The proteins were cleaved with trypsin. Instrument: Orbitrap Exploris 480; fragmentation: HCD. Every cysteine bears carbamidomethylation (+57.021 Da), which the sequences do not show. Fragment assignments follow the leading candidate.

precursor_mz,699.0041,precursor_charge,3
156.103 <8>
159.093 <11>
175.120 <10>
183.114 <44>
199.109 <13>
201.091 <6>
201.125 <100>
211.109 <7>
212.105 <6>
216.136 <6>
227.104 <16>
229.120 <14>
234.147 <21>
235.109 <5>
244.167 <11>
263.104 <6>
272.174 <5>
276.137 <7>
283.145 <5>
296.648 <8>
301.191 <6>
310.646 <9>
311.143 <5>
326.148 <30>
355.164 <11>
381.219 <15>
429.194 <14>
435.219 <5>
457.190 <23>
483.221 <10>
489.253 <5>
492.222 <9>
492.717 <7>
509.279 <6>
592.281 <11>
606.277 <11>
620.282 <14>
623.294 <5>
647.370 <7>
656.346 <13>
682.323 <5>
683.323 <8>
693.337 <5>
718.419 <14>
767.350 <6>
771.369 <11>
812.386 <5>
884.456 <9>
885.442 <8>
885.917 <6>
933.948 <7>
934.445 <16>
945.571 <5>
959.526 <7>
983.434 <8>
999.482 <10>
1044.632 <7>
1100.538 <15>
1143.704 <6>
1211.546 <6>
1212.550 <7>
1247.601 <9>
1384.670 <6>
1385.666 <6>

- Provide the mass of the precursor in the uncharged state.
  Evaluating 3 × (m/z − 1.00728) gives 2093.990 Da.

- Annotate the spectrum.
  201.125 → a2
211.109 → b2-H2O
216.136 → y2-H2O
229.120 → b2
234.147 → y2
355.164 → int. PEQ
381.219 → y3
483.221 → int. PEQQ
509.279 → y4
606.277 → b10 2+
620.282 → int. PEQQH
656.346 → y5
693.337 → prec-NH3 3+
767.350 → int. PEQQHF
771.369 → y6
812.386 → y13-NH3 2+
884.456 → y7
933.948 → y15 2+
934.445 → y15 2+ isotope
999.482 → y8
1100.538 → y9
1211.546 → b10
1212.550 → b10 isotope
1247.601 → y10
1384.670 → y11
1385.666 → y11 isotope

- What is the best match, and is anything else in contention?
  EVPEQQHFTDLDFQFSK (prob. 0.99)

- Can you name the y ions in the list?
  y2, y3, y4, y5, y6, y7, y8, y9, y10, y11 and y15.

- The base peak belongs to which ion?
  m/z 201.125 represents a2, namely the first 2 residues (EV), charge 1+, minus CO.

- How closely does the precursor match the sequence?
  Since the calculated m/z is 698.9971, the error works out to +10.0 ppm.